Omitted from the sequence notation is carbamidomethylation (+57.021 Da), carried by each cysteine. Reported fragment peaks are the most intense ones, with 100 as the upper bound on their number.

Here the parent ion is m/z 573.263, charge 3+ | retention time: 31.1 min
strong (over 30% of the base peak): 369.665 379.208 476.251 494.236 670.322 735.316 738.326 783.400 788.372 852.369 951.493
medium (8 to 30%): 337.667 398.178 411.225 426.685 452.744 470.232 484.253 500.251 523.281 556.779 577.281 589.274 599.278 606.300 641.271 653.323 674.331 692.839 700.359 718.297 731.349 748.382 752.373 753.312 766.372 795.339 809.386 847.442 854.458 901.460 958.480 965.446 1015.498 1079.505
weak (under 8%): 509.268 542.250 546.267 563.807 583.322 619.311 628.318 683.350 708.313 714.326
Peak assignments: y8 = 852.369 | y8-CH4SO = 788.372 | y6++ = 369.665 | y3 = 379.208 | y4 = 494.236 | b11-H2O = 735.316 | y6 = 738.326 | y7-CH4SO = 731.349 | y7 = 795.339 | y7++ = 398.178 | y5 = 641.271 | y6-CH4SO++ = 337.667 | y8++ = 426.685 | y11-CH4SO = 1015.498 | y11 = 1079.505 | y9 = 965.446
Proposed peptide: GGQGGAGGPGGLGGPM[Oxidation]DFGR
Reliability: high
Modified residues: oxidation on M16 | Formula: C70H108N24O25S | Intensity explained: 46% | Cleavages seen: 8 of 19 | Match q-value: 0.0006 | Order not fixed by the main ion series: G1-P9, F18-R20

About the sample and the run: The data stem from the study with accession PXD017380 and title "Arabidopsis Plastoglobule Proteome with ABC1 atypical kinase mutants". The analysed material came from Arabidopsis thaliana. Peptides were produced with trypsin as the protease. MS/MS acquired on Q Exactive.